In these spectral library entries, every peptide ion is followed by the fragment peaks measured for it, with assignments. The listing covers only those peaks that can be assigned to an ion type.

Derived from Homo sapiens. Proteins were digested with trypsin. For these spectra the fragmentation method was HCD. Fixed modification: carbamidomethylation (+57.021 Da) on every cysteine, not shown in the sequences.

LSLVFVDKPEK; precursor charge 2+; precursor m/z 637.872
(102.056 48) immonium E
(120.081 16) immonium F
(129.103 37) y1-18
(130.087 21) y1-17
(147.113 38) y1
(173.129 29) a2
(183.113 10) b2-18
(201.124 49) b2
(258.145 27) y2-18
(276.155 23) y2
(296.197 67) b3-18
(300.191 7) int. SLV
(314.207 27) b3
(341.184 6) int. DKP
(373.208 29) y3
(385.281 11) a4
(413.275 8) b4
(431.735 13) y7^2
(490.267 8) int. FVDK
(501.303 25) y4
(537.813 13) y9^2
(581.331 15) y10^2
(598.318 6) y5-18
(616.328 16) y5
(715.397 33) y6
(862.469 100) y7
(961.540 42) y8
(1074.612 10) y9
(1161.651 9) y10
Probability correct: 0.99